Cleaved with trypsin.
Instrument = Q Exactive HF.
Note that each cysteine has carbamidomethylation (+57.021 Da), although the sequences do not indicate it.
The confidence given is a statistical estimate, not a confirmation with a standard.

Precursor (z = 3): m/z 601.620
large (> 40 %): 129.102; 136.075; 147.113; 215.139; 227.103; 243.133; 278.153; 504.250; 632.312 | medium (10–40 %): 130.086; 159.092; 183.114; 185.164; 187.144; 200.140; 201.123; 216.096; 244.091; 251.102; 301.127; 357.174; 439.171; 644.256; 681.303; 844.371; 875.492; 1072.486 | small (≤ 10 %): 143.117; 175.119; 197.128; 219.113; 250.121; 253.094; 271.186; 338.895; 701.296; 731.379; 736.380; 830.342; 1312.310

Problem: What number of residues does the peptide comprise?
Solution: Residue count: 15.

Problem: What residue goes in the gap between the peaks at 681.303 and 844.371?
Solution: The two peaks differ by 163.068; this matches tyrosine (Y), residue mass 163.063.

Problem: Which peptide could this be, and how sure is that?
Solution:
  LEWDHYVEVGAPEMK [99%]

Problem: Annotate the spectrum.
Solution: 129.102 -> y1-H2O, 130.086 -> y1-NH3, 136.075 -> Imm-Y, 147.113 -> y1, 159.092 -> Imm-W, 215.139 -> a2, 227.103 -> int PE, 243.133 -> b2, 253.094 -> int DH, 278.153 -> y2, 439.171 -> int WDH, 504.250 -> y4, 632.312 -> y6, 681.303 -> b5, 731.379 -> y7, 844.371 -> b6, 1072.486 -> b8

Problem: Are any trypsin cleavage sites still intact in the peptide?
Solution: No missed cleavages.

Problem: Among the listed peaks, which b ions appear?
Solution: b2, b5, b6 and b8.